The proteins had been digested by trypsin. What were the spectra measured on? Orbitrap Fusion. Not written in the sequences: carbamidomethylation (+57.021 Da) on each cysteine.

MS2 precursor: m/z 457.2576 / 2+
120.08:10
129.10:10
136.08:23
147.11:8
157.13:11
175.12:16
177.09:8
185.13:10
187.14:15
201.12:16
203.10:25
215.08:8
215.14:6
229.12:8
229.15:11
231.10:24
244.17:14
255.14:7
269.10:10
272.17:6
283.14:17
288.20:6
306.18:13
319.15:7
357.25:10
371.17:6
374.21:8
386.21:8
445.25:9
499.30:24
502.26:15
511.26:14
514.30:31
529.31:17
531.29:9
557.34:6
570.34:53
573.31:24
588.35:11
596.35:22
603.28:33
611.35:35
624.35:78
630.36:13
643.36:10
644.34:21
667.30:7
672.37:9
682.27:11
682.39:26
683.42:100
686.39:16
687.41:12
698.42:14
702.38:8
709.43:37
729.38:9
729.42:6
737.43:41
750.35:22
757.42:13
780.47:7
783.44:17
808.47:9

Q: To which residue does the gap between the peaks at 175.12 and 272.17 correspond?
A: Here the gap is 97.05, a match for proline (P) with its residue mass of 97.05.

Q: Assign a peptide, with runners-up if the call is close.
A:
1. TELALNPR: 99%

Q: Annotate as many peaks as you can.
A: y1 at 175.12 | a2 at 203.10 | b2 at 231.10 | y2-NH3 at 255.14 | y2 at 272.17 | y3 at 386.21 | y4 at 499.30 | y5 at 570.34 | y6 at 683.42

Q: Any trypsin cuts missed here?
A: None present.

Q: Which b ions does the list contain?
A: b2.